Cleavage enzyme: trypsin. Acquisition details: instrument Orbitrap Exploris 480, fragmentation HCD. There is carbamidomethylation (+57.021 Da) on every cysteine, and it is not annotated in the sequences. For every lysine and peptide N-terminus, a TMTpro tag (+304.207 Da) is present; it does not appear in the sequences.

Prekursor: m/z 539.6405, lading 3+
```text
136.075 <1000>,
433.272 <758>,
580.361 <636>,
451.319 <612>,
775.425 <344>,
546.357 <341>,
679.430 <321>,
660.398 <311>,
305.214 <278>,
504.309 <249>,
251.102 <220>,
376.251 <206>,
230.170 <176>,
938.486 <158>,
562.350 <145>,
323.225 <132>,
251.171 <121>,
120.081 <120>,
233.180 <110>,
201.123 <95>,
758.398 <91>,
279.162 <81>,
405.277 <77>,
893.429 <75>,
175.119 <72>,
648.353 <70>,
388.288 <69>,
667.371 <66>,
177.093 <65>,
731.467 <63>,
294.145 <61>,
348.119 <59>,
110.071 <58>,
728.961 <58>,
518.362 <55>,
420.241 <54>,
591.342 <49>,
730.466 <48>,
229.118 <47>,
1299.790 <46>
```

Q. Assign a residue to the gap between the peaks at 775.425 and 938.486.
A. With a residue mass of 163.063, tyrosine (Y) matches the gap of 163.061.

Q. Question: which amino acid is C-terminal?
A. Lysine (K).

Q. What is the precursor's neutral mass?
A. Applying (m/z − 1.00728) × 3 yields 1615.900 Da.

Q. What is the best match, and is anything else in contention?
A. QINDYVEK
Posterior probability: 99%

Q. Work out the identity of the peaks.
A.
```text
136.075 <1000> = Y immonium,
433.272 <758> = b1,
580.361 <636> = y2,
451.319 <612> = y1,
775.425 <344> = b4,
546.357 <341> = b2,
679.430 <321> = y3,
660.398 <311> = b3,
305.214 <278> = intact tag,
504.309 <249> = none,
251.102 <220> = none,
376.251 <206> = none,
230.170 <176> = none,
938.486 <158> = b5,
562.350 <145> = y2-H2O,
323.225 <132> = none,
251.171 <121> = none,
120.081 <120> = none,
233.180 <110> = none,
201.123 <95> = internal VE-CO,
758.398 <91> = b4-NH3,
279.162 <81> = none,
405.277 <77> = a1,
893.429 <75> = none,
175.119 <72> = none,
648.353 <70> = none,
388.288 <69> = none,
667.371 <66> = none,
177.093 <65> = none,
731.467 <63> = none,
294.145 <61> = none,
348.119 <59> = none,
110.071 <58> = none,
728.961 <58> = none,
518.362 <55> = a2,
420.241 <54> = none,
591.342 <49> = none,
730.466 <48> = none,
229.118 <47> = internal VE,
1299.790 <46> = none
```

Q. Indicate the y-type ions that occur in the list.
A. y1, y2 and y3.

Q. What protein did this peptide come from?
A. Alpha-1-antitrypsin (SERPINA1, P01009), residues 180 to 187.